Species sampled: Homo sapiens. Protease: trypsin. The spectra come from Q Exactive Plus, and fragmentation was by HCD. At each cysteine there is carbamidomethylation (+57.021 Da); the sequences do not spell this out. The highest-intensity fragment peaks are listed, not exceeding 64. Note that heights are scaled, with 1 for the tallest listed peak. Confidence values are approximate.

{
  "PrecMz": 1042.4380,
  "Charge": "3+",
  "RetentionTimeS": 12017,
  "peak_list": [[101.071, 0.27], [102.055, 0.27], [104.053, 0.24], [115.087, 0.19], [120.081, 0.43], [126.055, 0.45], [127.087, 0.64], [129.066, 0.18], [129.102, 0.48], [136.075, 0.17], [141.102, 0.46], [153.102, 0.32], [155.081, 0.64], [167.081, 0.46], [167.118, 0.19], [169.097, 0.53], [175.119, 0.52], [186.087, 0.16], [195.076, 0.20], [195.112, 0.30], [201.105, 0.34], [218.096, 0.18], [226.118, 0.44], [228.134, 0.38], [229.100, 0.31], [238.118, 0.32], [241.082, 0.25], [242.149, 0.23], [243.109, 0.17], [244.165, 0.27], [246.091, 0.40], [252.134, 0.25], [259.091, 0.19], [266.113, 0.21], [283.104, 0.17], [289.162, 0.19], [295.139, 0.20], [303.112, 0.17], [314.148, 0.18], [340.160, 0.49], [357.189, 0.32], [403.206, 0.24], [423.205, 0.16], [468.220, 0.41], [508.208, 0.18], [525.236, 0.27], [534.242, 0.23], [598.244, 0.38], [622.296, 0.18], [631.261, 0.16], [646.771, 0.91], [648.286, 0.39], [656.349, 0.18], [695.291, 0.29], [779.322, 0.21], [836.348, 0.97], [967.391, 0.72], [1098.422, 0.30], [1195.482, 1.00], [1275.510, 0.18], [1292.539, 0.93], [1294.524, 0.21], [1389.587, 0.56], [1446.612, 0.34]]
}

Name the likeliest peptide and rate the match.
GAINMGDAFS[Phospho]PAPAGNQGPPPMMGMNMNNR (confidence 99%)

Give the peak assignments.
101.071: a2
104.053: immonium M
120.081: immonium F
127.087: internal-GP-CO
129.066: b2
141.102: internal-PA-CO
155.081: internal-GP
167.118: internal-PP-CO
169.097: internal-PA
175.119: y1
186.087: internal-QG
195.112: internal-PP
201.105: internal-PM-CO
218.096: internal-NM-CO
226.118: internal-PAG
228.134: internal-IN
229.100: internal-PM
242.149: b3
243.109: internal-NQ
246.091: internal-NM
252.134: internal-GPP
289.162: y2
303.112: internal-NMG
340.160: internal-PAGN
403.206: y3
423.205: internal-PPPM
468.220: internal-PAGNQ
534.242: y4
598.244: y10++
631.261: y5-NH3
646.771: y11++
648.286: y5
695.291: y12++
779.322: y6
836.348: y7
967.391: y8
1098.422: y9
1195.482: y10
1275.510: y11-NH3
1292.539: y11
1389.587: y12
1446.612: y13

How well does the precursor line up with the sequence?
A theoretical m/z of 1042.4355 puts the error at +2.4 ppm.

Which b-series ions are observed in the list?
b2 and b3.